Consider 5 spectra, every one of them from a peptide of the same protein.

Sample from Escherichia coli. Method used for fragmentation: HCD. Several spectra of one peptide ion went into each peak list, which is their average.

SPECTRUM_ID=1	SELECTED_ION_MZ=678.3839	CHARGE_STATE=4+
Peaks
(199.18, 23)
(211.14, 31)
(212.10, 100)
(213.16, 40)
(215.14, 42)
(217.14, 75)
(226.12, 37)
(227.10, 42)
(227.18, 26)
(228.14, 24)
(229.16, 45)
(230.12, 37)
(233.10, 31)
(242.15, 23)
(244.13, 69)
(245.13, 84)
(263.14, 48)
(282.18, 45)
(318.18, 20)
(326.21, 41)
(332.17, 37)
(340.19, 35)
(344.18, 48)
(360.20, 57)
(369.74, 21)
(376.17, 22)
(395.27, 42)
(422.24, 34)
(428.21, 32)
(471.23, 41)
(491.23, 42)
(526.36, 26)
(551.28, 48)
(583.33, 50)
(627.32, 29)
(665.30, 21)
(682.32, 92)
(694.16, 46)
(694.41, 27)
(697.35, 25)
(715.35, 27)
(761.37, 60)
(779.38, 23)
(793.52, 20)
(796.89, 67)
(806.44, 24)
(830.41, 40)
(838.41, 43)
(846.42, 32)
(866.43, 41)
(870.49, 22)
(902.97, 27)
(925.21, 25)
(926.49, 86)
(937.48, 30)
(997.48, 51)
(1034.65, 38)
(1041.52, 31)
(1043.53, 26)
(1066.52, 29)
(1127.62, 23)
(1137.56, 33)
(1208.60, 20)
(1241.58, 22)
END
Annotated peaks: 318.18 = y(3) +GNK, 838.41 = y(7), 937.48 = y(8) +V, 1066.52 = y(9) +E, 1137.56 = y(10) +A, 1208.60 = y(11) +A, 697.35 = y(13)++ +AN, 761.37 = y(15)++ +GA, 796.89 = y(16)++ +A, 846.42 = y(17)++ +V, 902.97 = y(18)++ +L, 213.16 = b(2) +VL, 526.36 = b(5) +SLL, 793.52 = b(8) +VPA, 244.13 = y(2)-NH3, 282.18 = b(3)-H2O, 395.27 = b(4)-H2O, 228.14 = internal-VAG
Peptide: VLSLLVPALLVAGAANAAEVYNKDGNK [confident, 99%]

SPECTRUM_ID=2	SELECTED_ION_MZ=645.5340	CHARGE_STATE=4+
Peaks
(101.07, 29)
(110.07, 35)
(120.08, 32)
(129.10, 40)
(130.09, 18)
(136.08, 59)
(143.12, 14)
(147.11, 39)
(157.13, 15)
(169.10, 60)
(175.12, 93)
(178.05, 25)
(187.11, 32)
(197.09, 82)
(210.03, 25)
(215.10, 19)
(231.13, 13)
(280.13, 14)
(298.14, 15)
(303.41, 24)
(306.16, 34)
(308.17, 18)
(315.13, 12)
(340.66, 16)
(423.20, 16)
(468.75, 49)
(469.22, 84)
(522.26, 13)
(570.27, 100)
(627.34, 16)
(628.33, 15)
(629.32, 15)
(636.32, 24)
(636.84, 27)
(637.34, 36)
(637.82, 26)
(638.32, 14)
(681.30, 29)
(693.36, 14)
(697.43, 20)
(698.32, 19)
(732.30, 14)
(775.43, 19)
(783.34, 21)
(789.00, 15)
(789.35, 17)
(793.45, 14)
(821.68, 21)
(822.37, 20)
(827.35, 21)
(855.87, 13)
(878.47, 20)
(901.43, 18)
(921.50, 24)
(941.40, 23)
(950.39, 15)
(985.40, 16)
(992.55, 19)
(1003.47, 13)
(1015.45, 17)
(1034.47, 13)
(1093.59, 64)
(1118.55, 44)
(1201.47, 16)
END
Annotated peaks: 175.12 = y(1) +R, 306.16 = y(2) +M, 469.22 = y(3) +Y, 570.27 = y(4) +T, 698.32 = y(5) +Q, 985.40 = y(8) +DGD, 732.30 = y(17)+++, 789.00 = y(19)+++ +GL, 827.35 = y(20)+++ +D, 215.10 = b(2) +VD, 522.26 = b(5) +GLH, 1034.47 = b(9), 941.40 = b(16)++, 681.30 = y(5)-NH3, 340.66 = y(5)-H2O++, 197.09 = b(2)-H2O, 901.43 = b(8)-H2O, 789.35 = b(13)-NH3++, 187.11 = a(2), 308.17 = internal-GLH, 423.20 = internal-DGLH, 101.07 = imm. Q, 110.07 = imm. H, 120.08 = imm. F, 136.08 = imm. Y
Peptide: VDGLHYFSDNK[Benzoyl]DVDGDQTYMR [confident, 99%]

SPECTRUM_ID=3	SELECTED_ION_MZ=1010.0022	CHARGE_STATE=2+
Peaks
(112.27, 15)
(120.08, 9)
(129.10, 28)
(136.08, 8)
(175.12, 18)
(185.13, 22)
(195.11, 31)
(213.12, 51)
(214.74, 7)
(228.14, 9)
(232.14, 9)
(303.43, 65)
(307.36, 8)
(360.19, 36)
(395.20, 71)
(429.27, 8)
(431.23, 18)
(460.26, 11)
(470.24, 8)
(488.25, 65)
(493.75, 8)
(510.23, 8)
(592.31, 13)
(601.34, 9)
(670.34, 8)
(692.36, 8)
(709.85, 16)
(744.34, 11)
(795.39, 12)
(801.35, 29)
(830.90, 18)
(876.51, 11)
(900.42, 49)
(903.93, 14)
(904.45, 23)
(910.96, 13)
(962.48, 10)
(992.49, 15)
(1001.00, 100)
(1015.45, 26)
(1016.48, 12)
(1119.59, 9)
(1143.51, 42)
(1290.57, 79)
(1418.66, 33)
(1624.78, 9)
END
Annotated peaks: 175.12 = y(1) +R, 232.14 = y(2) +G, 395.20 = y(3) +Y, 510.23 = y(4) +D, 744.34 = y(6) +SF, 801.35 = y(7) +G, 900.42 = y(8) +V, 1015.45 = y(9) +D, 1143.51 = y(10) +Q, 1290.57 = y(11) +F, 1418.66 = y(12) +K, 709.85 = y(12)++, 903.93 = y(16)++, 213.12 = b(2) +[Acetyl]-VA, 360.19 = b(3) +F, 431.23 = b(4) +A, 488.25 = b(5) +G, 601.34 = b(6) +L, 876.51 = b(8) +KF, 1119.59 = b(10) +QD, 1624.78 = b(15), 195.11 = b(2)-H2O, 470.24 = b(5)-H2O, 185.13 = a(2), 460.26 = a(5), 1001.00 = precursor-H2O++, 120.08 = imm. F, 136.08 = imm. Y, 904.45 = y(16)++ iso1
Peptide: [Acetyl]-VAFAGLKFQDVGSFDYGR [confident, 99%]

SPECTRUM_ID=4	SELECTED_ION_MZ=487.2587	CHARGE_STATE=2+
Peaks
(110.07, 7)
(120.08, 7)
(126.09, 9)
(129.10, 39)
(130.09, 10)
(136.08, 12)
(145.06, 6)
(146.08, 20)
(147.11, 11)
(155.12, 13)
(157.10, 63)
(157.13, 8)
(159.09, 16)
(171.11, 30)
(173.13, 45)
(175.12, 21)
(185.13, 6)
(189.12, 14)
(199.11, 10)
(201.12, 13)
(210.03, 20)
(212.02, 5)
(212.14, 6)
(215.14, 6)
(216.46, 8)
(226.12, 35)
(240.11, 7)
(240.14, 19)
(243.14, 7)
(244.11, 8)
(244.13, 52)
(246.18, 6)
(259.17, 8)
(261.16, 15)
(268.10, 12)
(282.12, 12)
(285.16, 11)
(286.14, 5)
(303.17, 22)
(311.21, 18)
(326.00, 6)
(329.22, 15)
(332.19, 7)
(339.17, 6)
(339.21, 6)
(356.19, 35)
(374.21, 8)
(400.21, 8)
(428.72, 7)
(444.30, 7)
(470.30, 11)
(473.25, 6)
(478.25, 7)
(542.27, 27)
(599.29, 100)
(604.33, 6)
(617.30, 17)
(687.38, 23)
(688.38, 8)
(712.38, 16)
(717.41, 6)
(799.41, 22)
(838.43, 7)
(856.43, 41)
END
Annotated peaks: 189.12 = y(1) +K[Acetyl], 303.17 = y(2) +N, 374.21 = y(3) +A, 617.30 = y(5) +GW, 157.10 = b(2) +VG, 244.13 = b(3) +S, 171.11 = y(1)-H2O, 285.16 = y(2)-H2O, 286.14 = y(2)-NH3, 356.19 = y(3)-H2O, 542.27 = y(4)-H2O, 799.41 = y(7)-H2O, 400.21 = y(7)-H2O++, 856.43 = y(8)-H2O, 428.72 = y(8)-H2O++, 226.12 = b(3)-H2O, 339.21 = b(4)-H2O, 129.10 = a(2), 478.25 = precursor-H2O++, 126.09 = imm. K(ac)-NH3, 159.09 = imm. W
Peptide: VGSLGWANK[Acetyl] [confident, 98%]

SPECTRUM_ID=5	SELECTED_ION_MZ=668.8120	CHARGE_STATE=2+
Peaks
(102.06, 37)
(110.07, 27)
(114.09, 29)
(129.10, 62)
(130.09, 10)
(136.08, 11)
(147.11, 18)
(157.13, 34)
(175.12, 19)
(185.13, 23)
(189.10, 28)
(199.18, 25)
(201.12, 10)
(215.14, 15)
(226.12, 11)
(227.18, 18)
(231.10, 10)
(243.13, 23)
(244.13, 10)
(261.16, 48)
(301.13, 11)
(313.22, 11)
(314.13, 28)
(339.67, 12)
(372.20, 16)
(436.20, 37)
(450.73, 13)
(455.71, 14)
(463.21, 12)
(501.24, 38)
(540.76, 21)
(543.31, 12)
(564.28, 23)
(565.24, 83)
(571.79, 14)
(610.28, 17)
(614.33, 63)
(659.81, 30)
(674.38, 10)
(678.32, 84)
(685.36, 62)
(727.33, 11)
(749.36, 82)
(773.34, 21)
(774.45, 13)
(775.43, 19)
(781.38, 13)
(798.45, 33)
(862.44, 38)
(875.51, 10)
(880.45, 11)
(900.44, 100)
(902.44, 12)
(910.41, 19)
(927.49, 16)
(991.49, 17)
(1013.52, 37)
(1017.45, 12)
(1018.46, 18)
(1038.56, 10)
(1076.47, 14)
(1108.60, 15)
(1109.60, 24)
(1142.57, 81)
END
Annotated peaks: 147.11 = y(1) +K, 261.16 = y(2) +N, 463.21 = y(4) +SD, 610.28 = y(5) +F, 910.41 = y(7) +HY, 455.71 = y(7)++, 540.76 = y(9)++ +GL, 314.13 = b(3) +[Acetyl]-VDG, 564.28 = b(5) +LH, 1076.47 = b(9), 129.10 = y(1)-H2O, 130.09 = y(1)-NH3, 244.13 = y(2)-NH3, 114.09 = a(1), 659.81 = precursor-H2O++, 110.07 = imm. H, 136.08 = imm. Y
Peptide: [Acetyl]-VDGLHYFSDNK [confident, 99%]

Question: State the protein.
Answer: Outer membrane porin C (ompC, P06996).

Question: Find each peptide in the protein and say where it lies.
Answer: VLSLLVPALLVAGAANAAEVYNKDGNK (5-31), VDGLHYFSDNK (38-48), VDGLHYFSDNKDVDGDQTYMR (38-58), VAFAGLKFQDVGSFDYGR (96-113), VGSLGWANK (268-276).

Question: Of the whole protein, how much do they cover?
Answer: That is 75 of 367 residues, so 20%.